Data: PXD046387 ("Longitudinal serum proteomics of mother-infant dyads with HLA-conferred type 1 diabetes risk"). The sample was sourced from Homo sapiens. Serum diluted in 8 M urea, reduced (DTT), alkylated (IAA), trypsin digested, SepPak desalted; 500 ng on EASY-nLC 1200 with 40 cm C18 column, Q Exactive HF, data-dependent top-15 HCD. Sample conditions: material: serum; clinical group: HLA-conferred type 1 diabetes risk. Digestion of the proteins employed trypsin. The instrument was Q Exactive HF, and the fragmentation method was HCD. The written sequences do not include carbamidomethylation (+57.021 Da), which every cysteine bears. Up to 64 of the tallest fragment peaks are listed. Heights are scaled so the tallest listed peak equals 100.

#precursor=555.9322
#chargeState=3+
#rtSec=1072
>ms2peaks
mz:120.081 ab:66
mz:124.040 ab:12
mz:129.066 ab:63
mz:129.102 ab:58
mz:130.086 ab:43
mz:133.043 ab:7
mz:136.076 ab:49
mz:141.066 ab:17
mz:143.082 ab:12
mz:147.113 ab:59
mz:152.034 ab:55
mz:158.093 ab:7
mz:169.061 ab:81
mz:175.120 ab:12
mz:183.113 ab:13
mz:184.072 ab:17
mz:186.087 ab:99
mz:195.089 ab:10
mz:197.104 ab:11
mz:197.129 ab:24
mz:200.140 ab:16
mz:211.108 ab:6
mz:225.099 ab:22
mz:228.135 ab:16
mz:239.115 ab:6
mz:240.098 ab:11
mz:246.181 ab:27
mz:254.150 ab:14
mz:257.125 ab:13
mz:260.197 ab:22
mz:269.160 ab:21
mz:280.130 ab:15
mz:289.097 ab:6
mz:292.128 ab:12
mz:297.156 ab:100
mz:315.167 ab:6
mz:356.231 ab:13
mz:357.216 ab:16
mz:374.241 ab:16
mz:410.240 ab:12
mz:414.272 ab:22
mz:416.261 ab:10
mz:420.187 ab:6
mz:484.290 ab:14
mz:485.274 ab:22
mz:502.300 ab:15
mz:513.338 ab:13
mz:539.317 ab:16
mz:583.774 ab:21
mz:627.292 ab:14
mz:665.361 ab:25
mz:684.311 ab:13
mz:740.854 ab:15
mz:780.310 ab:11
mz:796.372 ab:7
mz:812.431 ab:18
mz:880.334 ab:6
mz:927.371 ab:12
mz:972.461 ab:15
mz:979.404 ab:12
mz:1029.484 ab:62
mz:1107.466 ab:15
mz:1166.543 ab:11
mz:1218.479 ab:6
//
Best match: GQLNSHGCFYQQVK
Confidence: confident
Alternative assignments: none close
Elemental formula: C72H108N22O22S
Monoisotopic mass: 1664.7729 Da
Matched intensity: 69%
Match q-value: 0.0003
Source protein: Alpha-2-macroglobulin (A2M, P01023)
Organism: Homo sapiens
Observed mass: 1664.775 Da
Termini: one end was not made by the enzyme
Order taken from the database: G1-Q2
Ions assigned: [(297.156, "internal LNS-18"), (186.087, "b2"), (169.061, "b2-17"), (120.081, "imm. F"), (1029.484, "y8"), (147.113, "y1"), (129.102, "y1-18"), (136.076, "imm. Y"), (130.086, "y1-17"), (246.181, "y2"), (665.361, "y5"), (485.274, "y4-17"), (225.099, "internal SH"), (583.774, "y9^2+"), (812.431, "y6"), (374.241, "y3"), (357.216, "y3-17"), (228.135, "internal LN"), (200.140, "internal LN-28"), (972.461, "y7"), (740.854, "y12^2+"), (502.300, "y4"), (627.292, "y10^2+"), (484.290, "y4-18"), (684.311, "y11^2+"), (356.231, "y3-18"), (257.125, "internal QQ"), (292.128, "internal YQ"), (1166.543, "y9"), (197.104, "internal SH-28"), (195.089, "internal HG"), (796.372, "y13-17^2+"), (158.093, "a2"), (133.043, "imm. C(cam)"), (420.187, "internal YQQ"), (315.167, "internal LNS")]